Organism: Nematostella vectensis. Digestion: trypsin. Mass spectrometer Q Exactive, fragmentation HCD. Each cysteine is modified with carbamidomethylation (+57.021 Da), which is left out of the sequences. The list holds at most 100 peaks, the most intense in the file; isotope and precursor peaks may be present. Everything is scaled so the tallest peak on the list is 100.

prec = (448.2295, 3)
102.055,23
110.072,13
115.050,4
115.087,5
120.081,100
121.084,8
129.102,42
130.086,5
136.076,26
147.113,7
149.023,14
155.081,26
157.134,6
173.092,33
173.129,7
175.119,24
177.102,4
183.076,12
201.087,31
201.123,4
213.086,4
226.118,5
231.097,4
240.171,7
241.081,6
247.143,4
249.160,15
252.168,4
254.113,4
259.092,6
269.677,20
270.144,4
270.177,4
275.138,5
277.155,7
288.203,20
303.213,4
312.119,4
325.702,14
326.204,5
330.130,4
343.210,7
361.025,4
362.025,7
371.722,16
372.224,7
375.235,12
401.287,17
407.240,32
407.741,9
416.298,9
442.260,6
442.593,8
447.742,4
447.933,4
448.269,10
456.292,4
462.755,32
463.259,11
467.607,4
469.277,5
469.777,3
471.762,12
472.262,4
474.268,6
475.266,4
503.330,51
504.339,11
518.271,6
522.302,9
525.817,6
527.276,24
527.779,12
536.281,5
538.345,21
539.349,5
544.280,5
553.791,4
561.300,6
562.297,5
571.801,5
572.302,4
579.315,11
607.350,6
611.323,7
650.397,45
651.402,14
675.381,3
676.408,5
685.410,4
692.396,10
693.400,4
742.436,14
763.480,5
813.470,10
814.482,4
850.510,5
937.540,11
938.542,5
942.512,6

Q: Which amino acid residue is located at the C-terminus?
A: R = arginine.

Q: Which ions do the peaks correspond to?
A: 175.119 -> y1+ +R, 288.203 -> y2+ +L, 401.287 -> y3+ +I, 538.345 -> y4+ +H, 269.677 -> y4++, 685.410 -> y5+ +F, 343.210 -> y5++, 742.436 -> y6+ +G, 371.722 -> y6++, 813.470 -> y7+ +A, 407.240 -> y7++, 942.512 -> y8+ +E, 471.762 -> y8++, 536.281 -> y9++ +E, 571.801 -> y10++ +A, 201.087 -> b2+ +EA, 462.755 -> y8-H2O++, 527.276 -> y9-H2O++, 183.076 -> b2-H2O+, 254.113 -> b3-H2O+, 102.055 -> a1+, 173.092 -> a2+, 231.097 -> internal EE-CO, 241.081 -> internal EE-H2O, 259.092 -> internal EE, 312.119 -> internal AEE-H2O, 330.130 -> internal AEE, 110.072 -> immonium H, 120.081 -> immonium F, 121.084 -> immonium F isotope, 270.177 -> y4++ isotope, 372.224 -> y6++ isotope, 407.741 -> y7++ isotope, 463.259 -> y8-H2O++ isotope, 472.262 -> y8++ isotope, 527.779 -> y9-H2O++ isotope, 539.349 -> y4+ isotope, 572.302 -> y10++ isotope

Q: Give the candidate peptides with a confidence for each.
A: EAAEEAGFHILR [99%]
Likely also present: KYLSSLFSLRK/3 at m/z 447.93, with 147.113 -> y1+, 303.213 -> y2+, 416.298 -> y3+, 503.330 -> y4+, 579.315 -> b5+, 650.397 -> y5+, 692.396 -> b6+, 763.480 -> y6+, 850.510 -> y7+, 937.540 -> y8+